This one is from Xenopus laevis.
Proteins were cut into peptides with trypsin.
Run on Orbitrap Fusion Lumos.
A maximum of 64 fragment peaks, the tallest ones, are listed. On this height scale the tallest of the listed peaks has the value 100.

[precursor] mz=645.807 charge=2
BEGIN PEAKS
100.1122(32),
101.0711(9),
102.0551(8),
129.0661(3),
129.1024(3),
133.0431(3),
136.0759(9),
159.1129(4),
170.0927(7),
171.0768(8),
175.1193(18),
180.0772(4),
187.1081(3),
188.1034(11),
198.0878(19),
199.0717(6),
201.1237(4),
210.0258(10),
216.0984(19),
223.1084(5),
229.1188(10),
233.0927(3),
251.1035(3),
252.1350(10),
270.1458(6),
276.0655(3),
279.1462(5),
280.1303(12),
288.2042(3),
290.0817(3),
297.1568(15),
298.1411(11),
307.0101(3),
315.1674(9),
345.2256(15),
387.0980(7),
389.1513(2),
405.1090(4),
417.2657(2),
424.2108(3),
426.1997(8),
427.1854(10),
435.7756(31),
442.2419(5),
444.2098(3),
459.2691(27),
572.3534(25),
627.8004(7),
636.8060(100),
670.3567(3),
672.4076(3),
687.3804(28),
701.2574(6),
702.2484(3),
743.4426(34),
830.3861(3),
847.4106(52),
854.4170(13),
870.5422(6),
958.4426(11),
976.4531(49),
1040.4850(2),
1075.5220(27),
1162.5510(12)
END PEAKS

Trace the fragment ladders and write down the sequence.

For the precursor at m/z 645.807 in charge state 2+, the neutral mass is 1289.599 Da.

y-ion ladder, read starting at the C-terminus, from H2O plus a proton (19.018):
y1 175.1193: +156.1015 = R
y2 288.2042: +113.0849 = L/I
y3 345.2256: +57.0214 = G
y4 459.2691: +114.0435 = N
y5 572.3534: +113.0843 = L/I
y6 687.3804: +115.0270 = D
y7 847.4106: +160.0302 = C(+57.02)
y8 976.4531: +129.0425 = E
y9 1075.5220: +99.0689 = V
y10 1162.5510: +87.0290 = S
MH+ - last y ion: 128.06 = Q

Here is the b series, read from the N-terminus and starting from a proton (1.007):
b2 216.0984: +215.0911 = perhaps N + T, or Q + S (order unknown)
b3 315.1674: +99.0690 = V
b4 444.2098: +129.0424 = E

Peptide matched to the spectrum: QSVEC(+57.02)DINGLR, computed mass 1289.603 Da. Telling L from I takes more than these masses.

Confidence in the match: 0.99
Fragment assignments: 175.12 y1, 288.20 y2, 345.23 y3, 459.27 y4, 572.35 y5, 687.38 y6, 847.41 y7, 424.21 y7(2+), 976.45 y8, 1075.52 y9, 1162.55 y10, 216.10 b2, 315.17 b3, 444.21 b4, 442.24 y4-NH3, 670.36 y6-NH3, 830.39 y7-NH3, 958.44 y8-H2O, 198.09 b2-H2O, 199.07 b2-NH3, 297.16 b3-H2O, 298.14 b3-NH3, 426.20 b4-H2O, 427.19 b4-NH3, 701.26 b6-H2O, 702.25 b6-NH3, 101.07 a1, 188.10 a2, 636.81 p-H2O(2+), 159.11 internal SV-CO, 187.11 internal SV, 201.12 internal VE-CO, 229.12 internal VE, 276.07 internal C(+57.02)D, 290.08 internal EC(+57.02), 387.10 internal EC(+57.02)D-H2O, 389.15 internal VEC(+57.02), 405.11 internal EC(+57.02)D, 102.06 imm(E), 133.04 imm(C(cam))